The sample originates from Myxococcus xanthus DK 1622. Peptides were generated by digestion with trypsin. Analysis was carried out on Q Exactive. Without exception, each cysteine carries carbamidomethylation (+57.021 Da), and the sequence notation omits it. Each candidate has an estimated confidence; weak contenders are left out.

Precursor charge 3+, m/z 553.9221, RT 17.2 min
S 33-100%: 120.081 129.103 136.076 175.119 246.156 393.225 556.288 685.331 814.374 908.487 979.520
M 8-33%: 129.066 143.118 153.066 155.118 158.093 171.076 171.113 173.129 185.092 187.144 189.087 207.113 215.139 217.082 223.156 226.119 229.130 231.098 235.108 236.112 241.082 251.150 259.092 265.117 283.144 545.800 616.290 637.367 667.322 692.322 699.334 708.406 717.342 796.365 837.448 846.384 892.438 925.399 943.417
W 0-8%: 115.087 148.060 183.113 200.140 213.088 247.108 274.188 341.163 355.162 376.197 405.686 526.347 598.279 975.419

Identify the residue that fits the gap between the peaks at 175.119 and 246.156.
A gap of 71.037 fits alanine (A), residue mass 71.037.

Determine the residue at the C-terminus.
Residue: arginine (R).

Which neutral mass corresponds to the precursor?
Multiplying (m/z − 1.00728) by 3 gives a neutral mass of 1658.744 Da.

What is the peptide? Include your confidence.
TDKPSSTEEEYFAR, high

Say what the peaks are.
120.081 = imm. F; 136.076 = imm. Y; 158.093 = y1-NH3; 175.119 = y1; 185.092 = internal PS; 189.087 = a2; 213.088 = internal TE-H2O; 217.082 = b2; 229.130 = y2-NH3; 231.098 = internal TE; 241.082 = internal EE-H2O; 246.156 = y2; 259.092 = internal EE; 376.197 = y3-NH3; 393.225 = y3; 556.288 = y4; 598.279 = b6-H2O; 616.290 = b6; 667.322 = y5-H2O; 685.331 = y5; 699.334 = b7-H2O; 717.342 = b7; 796.365 = y6-H2O; 814.374 = y6; 846.384 = b8; 925.399 = y7-H2O; 943.417 = y7; 975.419 = b9

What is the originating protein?
Transcription factor zinc-finger domain-containing protein (MXAN_1461, Q1DCA5), residues 11 to 24.

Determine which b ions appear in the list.
b2, b6, b7, b8 and b9.